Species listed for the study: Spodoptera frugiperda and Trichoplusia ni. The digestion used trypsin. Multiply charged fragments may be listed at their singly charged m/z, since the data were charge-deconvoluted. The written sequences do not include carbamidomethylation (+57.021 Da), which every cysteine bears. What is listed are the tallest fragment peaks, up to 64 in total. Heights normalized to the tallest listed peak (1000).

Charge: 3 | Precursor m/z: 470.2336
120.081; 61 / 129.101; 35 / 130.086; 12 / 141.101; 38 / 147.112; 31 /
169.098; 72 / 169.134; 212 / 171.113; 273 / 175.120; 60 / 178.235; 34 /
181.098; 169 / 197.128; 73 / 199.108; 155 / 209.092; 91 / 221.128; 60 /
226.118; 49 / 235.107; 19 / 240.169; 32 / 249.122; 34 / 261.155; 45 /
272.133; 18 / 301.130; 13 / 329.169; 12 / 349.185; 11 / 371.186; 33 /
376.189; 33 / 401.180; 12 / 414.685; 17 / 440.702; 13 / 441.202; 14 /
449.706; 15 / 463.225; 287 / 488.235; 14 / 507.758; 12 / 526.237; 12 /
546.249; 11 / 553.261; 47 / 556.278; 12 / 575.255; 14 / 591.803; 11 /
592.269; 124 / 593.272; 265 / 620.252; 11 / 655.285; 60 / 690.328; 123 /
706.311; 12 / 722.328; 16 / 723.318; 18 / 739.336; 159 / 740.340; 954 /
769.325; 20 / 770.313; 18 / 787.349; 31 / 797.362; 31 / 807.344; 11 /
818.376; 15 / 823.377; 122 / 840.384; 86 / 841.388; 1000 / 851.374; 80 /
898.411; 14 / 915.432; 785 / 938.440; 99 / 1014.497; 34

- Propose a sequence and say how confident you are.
  #1 EPAPVPQHYENK (99%)

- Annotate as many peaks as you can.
  y1-H2O (129.10), y1-NH3 (130.09), y1 (147.11), a2 (199.11), b2-H2O (209.09), y2 (261.16), y9^3 (371.19), y6-NH3^2 (401.18), y7-NH3^2 (449.71), y8^2 (507.76), PQHY internal (526.24), y4 (553.26), y9^2 (556.28), y10^2 (591.80), PQHYE internal (655.29), y5 (690.33), PQHYEN internal (769.33), y6 (818.38), y7-NH3 (898.41), y7 (915.43), y8 (1014.50)